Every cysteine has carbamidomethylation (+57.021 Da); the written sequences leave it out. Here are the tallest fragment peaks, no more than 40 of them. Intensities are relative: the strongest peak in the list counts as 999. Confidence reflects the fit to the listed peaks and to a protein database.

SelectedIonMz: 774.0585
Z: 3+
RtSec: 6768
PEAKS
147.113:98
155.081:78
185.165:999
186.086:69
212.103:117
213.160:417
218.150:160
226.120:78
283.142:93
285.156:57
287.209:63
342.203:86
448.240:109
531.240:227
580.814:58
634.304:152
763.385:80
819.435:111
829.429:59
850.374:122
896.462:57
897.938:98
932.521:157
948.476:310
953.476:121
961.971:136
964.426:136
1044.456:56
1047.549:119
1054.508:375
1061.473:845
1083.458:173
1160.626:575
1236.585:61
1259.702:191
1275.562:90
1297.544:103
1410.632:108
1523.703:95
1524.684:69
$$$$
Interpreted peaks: y1+ = 147.113; a2+ = 185.165; internal GQ = 186.086; internal PN = 212.103; b2+ = 213.160; y2+ = 218.150; internal VGQ = 285.156; y4+ = 448.240; y10++ = 531.240; y6+ = 634.304; y8+ = 850.374; y17++ = 897.938; y19++ = 961.971; y9+ = 964.426; y10-NH3+ = 1044.456; y21++ = 1054.508; y10+ = 1061.473; b12+ = 1160.626; b13+ = 1259.702; y12+ = 1297.544; y13+ = 1410.632
Proposed sequence: LVGQGATAVLLDVPNSEGETEAK plus a sodium ion in place of a proton (+21.982 Da), site not determined [fairly confident, 90%]
From protein: 3-hydroxyacyl-CoA dehydrogenase type-2 (Hsd17b10, O70351) | Position in protein: 30-52 | Neutral mass: 2319.154 Da

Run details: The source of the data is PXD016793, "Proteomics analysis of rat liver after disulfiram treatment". The sample was taken from Rattus norvegicus. Experimental condition: strain: Sprague-Dawley; material: liver; treatment: none (standard diet alone); dose: 0 mg/kg body weight; medium: standard diet; time: 12 weeks. Proteolytic enzyme: trypsin. Instrument: Q Exactive, HCD.